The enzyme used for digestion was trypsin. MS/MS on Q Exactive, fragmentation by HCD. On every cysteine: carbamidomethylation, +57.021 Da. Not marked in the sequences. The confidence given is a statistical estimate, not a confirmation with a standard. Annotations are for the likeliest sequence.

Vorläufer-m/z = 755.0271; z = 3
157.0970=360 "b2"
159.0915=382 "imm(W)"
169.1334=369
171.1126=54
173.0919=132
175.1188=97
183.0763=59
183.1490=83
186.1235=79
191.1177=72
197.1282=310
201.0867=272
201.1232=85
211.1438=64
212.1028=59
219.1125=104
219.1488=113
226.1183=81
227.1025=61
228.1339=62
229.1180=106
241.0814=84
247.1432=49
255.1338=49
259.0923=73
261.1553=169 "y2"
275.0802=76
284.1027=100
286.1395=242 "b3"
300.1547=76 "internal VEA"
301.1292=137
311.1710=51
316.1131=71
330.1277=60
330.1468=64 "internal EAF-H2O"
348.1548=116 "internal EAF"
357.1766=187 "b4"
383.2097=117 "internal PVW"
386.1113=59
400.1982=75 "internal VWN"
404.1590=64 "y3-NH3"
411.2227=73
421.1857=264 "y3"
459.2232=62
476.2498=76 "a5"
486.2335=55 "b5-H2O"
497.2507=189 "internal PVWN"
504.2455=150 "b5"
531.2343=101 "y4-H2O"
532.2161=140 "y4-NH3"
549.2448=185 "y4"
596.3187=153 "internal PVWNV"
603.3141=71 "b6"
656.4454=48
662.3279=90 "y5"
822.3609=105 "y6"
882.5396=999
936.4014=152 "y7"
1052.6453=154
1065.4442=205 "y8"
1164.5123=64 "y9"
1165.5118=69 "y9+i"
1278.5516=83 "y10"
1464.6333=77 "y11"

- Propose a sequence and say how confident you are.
  GVEAFVPVWNVENCIQCNK [99%]